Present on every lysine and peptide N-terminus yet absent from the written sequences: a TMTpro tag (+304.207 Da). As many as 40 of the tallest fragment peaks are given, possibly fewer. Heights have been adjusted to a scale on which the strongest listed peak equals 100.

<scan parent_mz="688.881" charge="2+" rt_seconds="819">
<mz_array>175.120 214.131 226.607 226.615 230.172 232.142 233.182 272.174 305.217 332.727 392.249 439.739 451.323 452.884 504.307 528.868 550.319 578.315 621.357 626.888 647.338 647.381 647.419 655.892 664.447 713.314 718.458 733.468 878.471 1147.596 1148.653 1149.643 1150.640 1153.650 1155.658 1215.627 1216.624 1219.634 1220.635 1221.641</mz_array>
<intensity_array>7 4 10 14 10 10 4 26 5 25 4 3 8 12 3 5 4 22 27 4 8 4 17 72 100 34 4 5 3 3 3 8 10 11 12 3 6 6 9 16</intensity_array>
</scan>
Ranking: {"SEGSSSSK": "90%"}
Mods: only the fixed ones
Calculated monoisotopic mass: 1375.7440 Da
Share of listed intensity explained: 9%
Cleavages seen: 3 of 7
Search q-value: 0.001
Organism: Mus musculus
Peaks accounted for: 305.217 cleaved tag, 392.249 b1, 451.323 y1, 550.319 a3, 578.315 b3, 647.338 b4-H2O

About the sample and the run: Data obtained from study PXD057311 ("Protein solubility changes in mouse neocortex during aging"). The sample material stems from Mus musculus. Conditions of this sample: run type: fraction series; material: neocortex; fraction: basic pH fraction 54. Protein cleavage by trypsin. Setup: Orbitrap Exploris 480, HCD.